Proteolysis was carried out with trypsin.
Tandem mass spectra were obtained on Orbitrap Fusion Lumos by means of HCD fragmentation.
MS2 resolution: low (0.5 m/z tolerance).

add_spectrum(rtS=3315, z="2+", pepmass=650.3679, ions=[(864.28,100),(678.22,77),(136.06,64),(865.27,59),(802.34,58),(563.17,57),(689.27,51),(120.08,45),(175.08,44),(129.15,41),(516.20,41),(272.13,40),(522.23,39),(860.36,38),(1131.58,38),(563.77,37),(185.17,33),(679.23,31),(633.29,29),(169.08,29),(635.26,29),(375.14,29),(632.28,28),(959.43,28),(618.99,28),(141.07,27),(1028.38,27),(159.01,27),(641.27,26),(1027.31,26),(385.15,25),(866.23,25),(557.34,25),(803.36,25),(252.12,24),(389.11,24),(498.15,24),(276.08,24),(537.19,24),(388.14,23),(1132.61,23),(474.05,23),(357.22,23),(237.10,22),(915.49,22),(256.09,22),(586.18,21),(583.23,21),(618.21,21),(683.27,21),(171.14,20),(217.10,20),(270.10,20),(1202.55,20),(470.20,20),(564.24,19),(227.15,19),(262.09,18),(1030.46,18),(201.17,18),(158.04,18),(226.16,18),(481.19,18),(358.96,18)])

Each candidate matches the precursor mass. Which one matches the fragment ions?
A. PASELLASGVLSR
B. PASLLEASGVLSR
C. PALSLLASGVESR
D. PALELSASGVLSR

Option: A; peptide: PASELLASGVLSR. How many b and y ions match? 14 for A, 10 for B, 5 for C and 10 for D.

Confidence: 99%
Matched peaks: a_2+ 141.07; y_1-NH3+ 158.04; b_2+ 169.08; y_1+ 175.08; b_3+ 256.09; y_2+ 262.09; y_3-H2O+ or a_4+ 357.22; y_3+ 375.14; b_4+ 385.15; a_5+ 470.20; b_5+ 498.15; y_6+ 618.21; prec-H2O++ 641.27; y_7+ 689.27; y_8+ 802.34; y_8+ isotope 803.36; y_9+ 915.49; y_11+ 1131.58; y_11+ isotope 1132.61; y_12+ 1202.55